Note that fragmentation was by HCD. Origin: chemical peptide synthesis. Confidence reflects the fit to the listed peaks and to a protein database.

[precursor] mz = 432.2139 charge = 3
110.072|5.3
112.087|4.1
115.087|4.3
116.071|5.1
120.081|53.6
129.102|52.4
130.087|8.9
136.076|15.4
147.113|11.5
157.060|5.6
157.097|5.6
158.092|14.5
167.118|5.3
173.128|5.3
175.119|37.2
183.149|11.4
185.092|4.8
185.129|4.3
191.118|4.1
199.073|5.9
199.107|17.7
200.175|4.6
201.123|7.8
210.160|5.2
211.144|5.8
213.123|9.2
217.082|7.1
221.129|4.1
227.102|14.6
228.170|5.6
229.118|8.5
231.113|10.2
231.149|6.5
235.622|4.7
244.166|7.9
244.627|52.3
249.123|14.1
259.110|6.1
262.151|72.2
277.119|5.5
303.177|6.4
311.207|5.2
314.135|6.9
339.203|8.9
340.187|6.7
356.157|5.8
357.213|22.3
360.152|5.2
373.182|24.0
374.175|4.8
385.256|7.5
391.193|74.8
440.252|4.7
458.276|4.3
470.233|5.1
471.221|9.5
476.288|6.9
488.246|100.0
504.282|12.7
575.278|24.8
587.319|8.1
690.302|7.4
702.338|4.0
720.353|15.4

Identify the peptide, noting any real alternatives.
1) KVEFTDSPESR, firm

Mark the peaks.
* 112.09 = Imm-R-NH3
* 120.08 = Imm-F
* 157.10 = SP-CO internal
* 158.09 = y1-NH3
* 175.12 = y1
* 185.09 = SP internal
* 199.07 = TD-H2O internal
* 199.11 = PE-CO internal
* 200.18 = a2
* 201.12 = VE-CO internal
* 210.16 = b2-H2O
* 211.14 = b2-NH3
* 217.08 = TD internal
* 221.13 = FT-CO internal
* 227.10 = PE internal
* 228.17 = b2
* 229.12 = VE internal
* 231.11 = FT-H2O internal
* 235.62 = y4-H2O^2+
* 244.63 = y4^2+
* 249.12 = FT internal
* 259.11 = EF-H2O internal
* 262.15 = y2
* 277.12 = EF internal
* 314.14 = SPE internal
* 339.20 = b3-H2O
* 340.19 = b3-NH3
* 357.21 = b3
* 373.18 = y3-H2O
* 391.19 = y3
* 470.23 = y4-H2O
* 471.22 = y4-NH3
* 476.29 = a4
* 488.25 = y4
* 504.28 = b4
* 575.28 = y5
* 587.32 = b5-H2O
* 690.30 = y6
* 720.35 = b6

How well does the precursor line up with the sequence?
Referenced to the computed m/z of 432.2140, the error is -0.2 ppm.

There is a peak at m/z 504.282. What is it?
Ion b4 is the peak at m/z 504.282: the first 4 residues (KVEF), charge 1+.

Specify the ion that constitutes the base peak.
The identity of the m/z 488.246 peak is y4: the last 4 residues (PESR), charge 1+.